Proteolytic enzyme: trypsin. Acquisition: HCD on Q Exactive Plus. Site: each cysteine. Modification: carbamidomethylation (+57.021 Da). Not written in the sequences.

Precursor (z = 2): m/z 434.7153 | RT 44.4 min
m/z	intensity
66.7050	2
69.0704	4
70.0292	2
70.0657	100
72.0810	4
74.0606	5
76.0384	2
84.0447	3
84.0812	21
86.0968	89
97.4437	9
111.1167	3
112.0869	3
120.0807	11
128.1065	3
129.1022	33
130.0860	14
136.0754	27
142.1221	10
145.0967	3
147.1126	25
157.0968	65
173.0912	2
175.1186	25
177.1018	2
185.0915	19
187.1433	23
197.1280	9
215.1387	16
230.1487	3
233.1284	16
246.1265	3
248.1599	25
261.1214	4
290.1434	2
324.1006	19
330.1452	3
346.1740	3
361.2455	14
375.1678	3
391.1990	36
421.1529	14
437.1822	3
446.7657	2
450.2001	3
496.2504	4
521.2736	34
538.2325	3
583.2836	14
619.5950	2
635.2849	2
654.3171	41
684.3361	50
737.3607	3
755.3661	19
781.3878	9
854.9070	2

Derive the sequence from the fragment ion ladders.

Neutral mass 867.416 Da (precursor m/z 434.7153, 2+).

y ladder as read from the C-terminus, with water plus a proton (19.018) as the base:
y1 147.1126: +128.0948 = K
y2 248.1599: +101.0473 = T
y3 361.2455: +113.0856 = L/I
y4 521.2736: +160.0281 = C(+57.02)
y5 684.3361: +163.0625 = Y
y6 781.3878: +97.0517 = P
The last y ion falls 87.04 short of MH+, which corresponds to S

The matched peptide is SPYCITK, calculated mass 867.416 Da. The steps do not tell L from I, so the letters chosen there are not shown by the ladders.

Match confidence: high, 99%
Annotation: 70.0657 [immonium P], 74.0606 [immonium T], 84.0812 [immonium K-NH3], 86.0968 [immonium L/I], 129.1022 [y1-H2O], 130.0860 [y1-NH3], 136.0754 [immonium Y], 147.1126 [y1], 157.0968 [a2], 185.0915 [b2], 230.1487 [y2-H2O], 233.1284 [int. PY-CO], 248.1599 [y2], 261.1214 [int. PY], 324.1006 [int. YC], 330.1452 [b3-H2O], 361.2455 [y3], 375.1678 [int. CIT], 391.1990 [y6^2], 421.1529 [int. PYC], 437.1822 [int. YCI], 521.2736 [y4], 538.2325 [int. YCIT], 635.2849 [int. PYCIT], 684.3361 [y5], 781.3878 [y6]
Further peaks fit a co-eluting peptide: ITASSSFR [z=2] - 175.1186 [y1], 215.1387 [b2], 496.2504 [y4], 583.2836 [y5], 654.3171 [y6], 755.3661 [y7]